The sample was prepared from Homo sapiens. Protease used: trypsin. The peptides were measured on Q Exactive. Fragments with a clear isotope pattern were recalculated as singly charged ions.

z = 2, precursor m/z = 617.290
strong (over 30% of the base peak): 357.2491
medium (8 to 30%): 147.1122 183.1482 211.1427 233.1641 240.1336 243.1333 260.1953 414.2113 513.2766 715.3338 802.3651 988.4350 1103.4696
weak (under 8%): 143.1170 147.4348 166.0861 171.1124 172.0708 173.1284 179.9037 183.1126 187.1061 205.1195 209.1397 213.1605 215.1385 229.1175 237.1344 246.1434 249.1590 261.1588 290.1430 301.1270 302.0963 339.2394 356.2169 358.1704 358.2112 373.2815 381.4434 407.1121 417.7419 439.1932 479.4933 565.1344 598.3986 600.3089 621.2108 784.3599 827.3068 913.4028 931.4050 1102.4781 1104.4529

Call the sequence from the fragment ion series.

The precursor sits at m/z 617.290 with charge 2+, so the neutral mass is 1232.565 Da.

The b series is read from the N-terminus and starts from a proton (1.007):
b(n) 414.2113: +413.2040 = a gap (residues unknown)
b(n) 513.2766: +99.0653 = V
b(n) 600.3089: +87.0323 = S
b(n) 715.3338: +115.0249 = D
b(n) 802.3651: +87.0313 = S
b(n) 931.4050: +129.0399 = E
b(n) 988.4350: +57.0300 = G
b(n) 1102.4781: +114.0431 = N
Step from the final b ion to the whole peptide (MH+ - H2O): 113.08 = L/I

What the steps support is [gap 413.2040]VSDSEGNL; they leave the rest open. I and L are not distinguished.

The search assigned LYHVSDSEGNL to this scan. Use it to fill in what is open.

LYH accounts for the 413.2040 gap (calc. 413.206).
Calculated mass 1232.567 Da; observed 1232.565 Da.

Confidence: firm
Peak assignments: b3 at 414.2113, b9 at 988.4350, b4 at 513.2766, b7 at 802.3651, b6 at 715.3338, b7-H2O at 784.3599, b8 at 931.4050, b10 at 1102.4781, b5 at 600.3089, y2-NH3 at 229.1175, a2 at 249.1590, b8-H2O at 913.4028, y2 at 246.1434, b6++ at 358.1704